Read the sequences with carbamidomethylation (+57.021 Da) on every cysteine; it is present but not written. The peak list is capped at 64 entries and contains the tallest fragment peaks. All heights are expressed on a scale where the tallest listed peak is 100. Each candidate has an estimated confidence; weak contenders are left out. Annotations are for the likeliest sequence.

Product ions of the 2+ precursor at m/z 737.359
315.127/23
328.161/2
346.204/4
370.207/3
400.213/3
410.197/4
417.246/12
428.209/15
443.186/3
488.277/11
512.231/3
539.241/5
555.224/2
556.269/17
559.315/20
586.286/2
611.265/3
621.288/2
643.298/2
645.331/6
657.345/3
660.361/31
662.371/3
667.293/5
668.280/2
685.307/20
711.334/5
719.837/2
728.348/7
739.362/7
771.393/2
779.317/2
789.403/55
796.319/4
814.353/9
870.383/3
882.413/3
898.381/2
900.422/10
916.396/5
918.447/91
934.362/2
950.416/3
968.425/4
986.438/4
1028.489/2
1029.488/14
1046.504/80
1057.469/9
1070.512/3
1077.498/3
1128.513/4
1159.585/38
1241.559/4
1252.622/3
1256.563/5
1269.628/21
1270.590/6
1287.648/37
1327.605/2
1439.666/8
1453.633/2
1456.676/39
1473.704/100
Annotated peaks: 346.204 = y3, 417.246 = y4, 488.277 = y5, 559.315 = y6, 660.361 = y7, 789.403 = y8, 918.447 = y9, 1046.504 = y10, 1159.585 = y11, 1287.648 = y12, 315.127 = b3, 428.209 = b4, 556.269 = b5, 685.307 = b6, 814.353 = b7, 986.438 = b9, 1057.469 = b10, 1128.513 = b11, 1256.563 = b12, 1327.605 = b13, 400.213 = y4-NH3, 771.393 = y8-H2O, 900.422 = y9-H2O, 1028.489 = y10-H2O, 1029.488 = y10-NH3, 1269.628 = y12-H2O, 410.197 = b4-H2O, 539.241 = b5-NH3, 667.293 = b6-H2O, 668.280 = b6-NH3, 898.381 = b8-NH3, 968.425 = b9-H2O, 728.348 = precursor-H2O^2, 1473.704 = precursor, 370.207 = int QLQ
ID: GEQLQEETAAAQAK [high]
Chemical formula: C60H100N18O25
Monoisotopic mass: 1472.7107 Da
Matched intensity: 83%
Species: Periconia digitata
Observed mass: 1472.703 Da
Order not shown by the fragments: G1-E2

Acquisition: Taxon: Periconia digitata. Digestion of the proteins employed trypsin. The experiment used timsTOF Pro as its mass spectrometer.